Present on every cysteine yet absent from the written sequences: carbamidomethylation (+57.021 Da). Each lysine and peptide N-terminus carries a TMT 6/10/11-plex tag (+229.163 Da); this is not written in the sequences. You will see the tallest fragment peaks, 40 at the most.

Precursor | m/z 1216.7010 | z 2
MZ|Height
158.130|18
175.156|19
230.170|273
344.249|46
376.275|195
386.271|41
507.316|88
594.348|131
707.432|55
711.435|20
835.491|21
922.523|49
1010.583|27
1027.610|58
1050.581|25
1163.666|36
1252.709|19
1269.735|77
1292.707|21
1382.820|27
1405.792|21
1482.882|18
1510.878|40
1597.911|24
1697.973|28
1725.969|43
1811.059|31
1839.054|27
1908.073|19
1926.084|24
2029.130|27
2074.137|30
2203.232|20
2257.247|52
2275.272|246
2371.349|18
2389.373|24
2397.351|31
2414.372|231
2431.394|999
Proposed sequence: RTLQGLEIELQSQLSMK (moderate); alternatively RTIQGLEIELQSQLSMK (very low)
The I/L forms fit the peaks equally well.
Neutral mass: 2431.387 Da
Interpreted peaks for the first candidate: 230.170 cleaved tag, 376.275 y1, 386.271 b1, 507.316 y2, 594.348 y3, 707.432 y4, 711.435 b4-17, 835.491 y5, 922.523 y6, 1010.583 b7-17, 1027.610 b7, 1050.581 y7, 1163.666 y8, 1252.709 b9-17, 1269.735 b9, 1292.707 y9, 1382.820 b10, 1405.792 y10, 1482.882 a11, 1510.878 b11, 1597.911 b12, 1697.973 a13, 1725.969 b13, 1811.059 a14, 1839.054 b14, 1908.073 b15-18, 1926.084 b15, 2029.130 y16-18

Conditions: Sample: Homo sapiens. Pilot study mapping proteome and phosphoproteome changes in Barrett's esophagus lesions versus paired adjacent normal squamous tissue and biopsies from non-Barrett's patients. Two cohorts of ten biopsies each (discovery, deeply fractionated; validation, shallow) were TMT-multiplexed, with phosphopeptide enrichment. Experimental condition: material: esophageal biopsy; multiplexed: Barrett's esophagus, paired adjacent normal and non-Barrett's control biopsies. enzyme=trypsin. The peptides were measured on Q Exactive HF-X. Fragments with a clear isotope pattern were recalculated as singly charged ions.